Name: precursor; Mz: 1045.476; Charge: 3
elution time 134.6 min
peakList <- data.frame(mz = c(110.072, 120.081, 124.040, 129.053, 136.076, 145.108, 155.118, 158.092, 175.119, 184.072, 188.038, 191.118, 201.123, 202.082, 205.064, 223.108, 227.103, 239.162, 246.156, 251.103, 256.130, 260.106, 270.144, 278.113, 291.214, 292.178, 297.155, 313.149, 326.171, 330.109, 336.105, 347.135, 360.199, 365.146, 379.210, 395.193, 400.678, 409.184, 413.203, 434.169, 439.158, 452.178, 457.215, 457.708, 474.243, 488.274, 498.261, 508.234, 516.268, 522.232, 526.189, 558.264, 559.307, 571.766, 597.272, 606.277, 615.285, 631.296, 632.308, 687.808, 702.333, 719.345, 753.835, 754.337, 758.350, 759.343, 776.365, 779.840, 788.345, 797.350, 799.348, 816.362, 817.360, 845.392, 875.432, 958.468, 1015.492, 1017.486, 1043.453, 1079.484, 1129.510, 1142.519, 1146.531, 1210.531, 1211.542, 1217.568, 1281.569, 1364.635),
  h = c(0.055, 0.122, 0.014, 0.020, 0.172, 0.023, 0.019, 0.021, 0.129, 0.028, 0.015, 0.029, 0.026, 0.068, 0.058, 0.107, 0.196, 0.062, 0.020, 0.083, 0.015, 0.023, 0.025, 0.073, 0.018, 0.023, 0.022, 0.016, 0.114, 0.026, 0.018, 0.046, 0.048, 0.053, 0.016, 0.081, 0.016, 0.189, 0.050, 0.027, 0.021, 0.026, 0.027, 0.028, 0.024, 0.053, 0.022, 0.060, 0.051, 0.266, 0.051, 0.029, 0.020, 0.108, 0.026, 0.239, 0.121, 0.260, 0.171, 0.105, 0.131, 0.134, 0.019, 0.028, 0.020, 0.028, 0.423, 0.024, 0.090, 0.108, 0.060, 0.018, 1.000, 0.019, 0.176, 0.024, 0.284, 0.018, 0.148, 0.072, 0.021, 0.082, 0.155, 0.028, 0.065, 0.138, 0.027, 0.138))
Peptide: [+144.1021]-FSHDADPEVSYNSIFAMGM[+15.9949]VGSGTNNAR [0.75]; or [+144.1021]-FSHDADPEVSYNSIFAM[+15.9949]GMVGSGTNNAR [0.25]
Positional isomers that this scan does not fully resolve.
Source protein: 26S proteasome non-ATPase regulatory subunit 2 (Psmd2, Q8VDM4) | Observed mass: 3133.406 Da
Labelled peaks for the first candidate: b6 (817.360), y8 (776.365), y11-CH4SO (1015.492), b8++ (522.232), b4 (631.296), b10-H2O++ (606.277), internal PE (227.103), b6++ (409.184), y9 (875.432), imm(Y) (136.076), y6 (632.308), y12-CH4SO (1146.531), b8 (1043.453), y13-CH4SO (1217.568), y14-CH4SO (1364.635), y7 (719.345), b5 (702.333), y1 (175.119), imm(F) (120.081), b10++ (615.285), internal PEV (326.171), b9++ (571.766), b13++ (797.350), internal SY-CO (223.108), b11-H2O++ (687.808), b13-H2O++ (788.345), internal SY (251.103), b9 (1142.519), internal YN (278.113), y11 (1079.484), internal NS (202.082), b10-H2O (1211.542), b6-H2O (799.348), internal GM[+15.9949] (205.064), imm(H) (110.072), internal SYN (365.146), a3 (488.274), b3 (516.268), internal PEVS (413.203), y3 (360.199), internal SYN-H2O (347.135), y5-NH3 (558.264), internal NS-H2O (184.072), b7++ (457.708), y12 (1210.531), b12++ M+1 (754.337), y8-NH3 (759.343), y4-NH3 (457.215), y13 (1281.569), internal SI (201.123), internal SYNS (452.178), y4 (474.243), y10-CH4SO (958.468), b1 (292.178), internal AMG (260.106), tag ion (145.108), b3-H2O (498.261), y1-NH3 (158.092), internal HDAD (439.158), y2 (246.156), y8-H2O (758.350), b12++ (753.835), internal MGM[+15.9949] (336.105), b2 (379.210)

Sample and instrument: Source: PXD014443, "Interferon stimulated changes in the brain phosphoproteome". Material from Mus musculus was analysed. Sample details: material: primary astrocytes; extract: singly phosphorylated peptides; fraction: 2. The protease here was trypsin. Acquisition instrument: Q Exactive.